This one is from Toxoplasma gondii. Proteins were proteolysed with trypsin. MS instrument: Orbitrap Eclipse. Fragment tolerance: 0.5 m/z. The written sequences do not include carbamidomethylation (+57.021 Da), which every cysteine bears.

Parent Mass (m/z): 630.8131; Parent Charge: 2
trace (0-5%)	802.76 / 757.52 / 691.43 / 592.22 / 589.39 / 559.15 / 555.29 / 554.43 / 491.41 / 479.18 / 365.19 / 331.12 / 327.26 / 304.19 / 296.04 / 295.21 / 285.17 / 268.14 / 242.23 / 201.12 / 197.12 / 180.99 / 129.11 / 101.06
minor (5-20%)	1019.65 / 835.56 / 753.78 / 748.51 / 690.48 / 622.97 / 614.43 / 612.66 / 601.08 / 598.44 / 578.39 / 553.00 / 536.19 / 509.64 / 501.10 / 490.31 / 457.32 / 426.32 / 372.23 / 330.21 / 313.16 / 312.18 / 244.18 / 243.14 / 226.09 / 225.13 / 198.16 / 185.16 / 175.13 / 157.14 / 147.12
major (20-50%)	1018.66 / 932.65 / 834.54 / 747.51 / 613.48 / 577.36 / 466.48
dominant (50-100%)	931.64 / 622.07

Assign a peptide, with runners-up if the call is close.
QNSPSGLSSVER - firm

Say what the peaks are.
* 622.07 = p-H2O++
* 931.64 = y9+
* 466.48 = y9++
* 577.36 = y5+
* 932.65 = y9+ iso1
* 747.51 = y7+
* 1018.66 = y10+
* 834.54 = y8+
* 243.14 = b2+
* 175.13 = y1+
* 1019.65 = y10+ iso1
* 226.09 = b2-NH3+
* 225.13 = b2-H2O+
* 748.51 = y7+ iso1
* 578.39 = y5+ iso1
* 501.10 = y10-H2O++
* 690.48 = y6+
* 330.21 = b3+
* 835.56 = y8+ iso1
* 312.18 = b3-H2O+
* 490.31 = y4+
* 157.14 = y1-H2O+
* 691.43 = y6+ iso1
* 304.19 = y2+